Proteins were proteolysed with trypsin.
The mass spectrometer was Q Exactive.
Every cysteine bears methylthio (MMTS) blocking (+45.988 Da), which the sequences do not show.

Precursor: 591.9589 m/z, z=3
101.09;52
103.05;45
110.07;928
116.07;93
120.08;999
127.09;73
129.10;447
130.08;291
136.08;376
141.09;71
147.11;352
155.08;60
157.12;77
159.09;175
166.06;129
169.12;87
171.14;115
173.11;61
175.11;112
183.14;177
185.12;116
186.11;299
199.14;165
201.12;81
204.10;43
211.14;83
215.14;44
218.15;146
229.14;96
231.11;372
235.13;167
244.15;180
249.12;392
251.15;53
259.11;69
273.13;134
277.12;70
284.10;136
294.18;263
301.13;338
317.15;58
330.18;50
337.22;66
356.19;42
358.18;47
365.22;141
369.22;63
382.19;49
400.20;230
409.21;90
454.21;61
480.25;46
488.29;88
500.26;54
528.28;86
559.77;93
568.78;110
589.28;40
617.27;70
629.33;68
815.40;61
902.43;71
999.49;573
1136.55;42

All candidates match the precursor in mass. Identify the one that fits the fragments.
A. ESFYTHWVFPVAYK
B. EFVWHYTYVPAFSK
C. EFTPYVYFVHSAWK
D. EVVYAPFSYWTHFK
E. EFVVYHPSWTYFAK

Candidate E: EFVVYHPSWTYFAK.

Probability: 0.99
Matched peaks:
| m/z | ion |
|---|---|
| 218.15 | y(2) |
| 365.22 | y(3) |
| 528.28 | y(4) |
| 629.33 | y(5) |
| 815.40 | y(6) |
| 902.43 | y(7) |
| 999.49 | y(8) |
| 500.26 | y(8)^2+ |
| 1136.55 | y(9) |
| 568.78 | y(9)^2+ |
| 277.12 | b(2) |
| 201.12 | y(2)-NH3 |
| 559.77 | y(9)-H2O^2+ |
| 358.18 | b(3)-H2O |
| 249.12 | a(2) |
| 273.13 | internal YH-CO |
| 301.13 | internal YH |
| 400.20 | internal VYH |
| 110.07 | imm(H) |
| 120.08 | imm(F) |
| 136.08 | imm(Y) |
| 159.09 | imm(W) |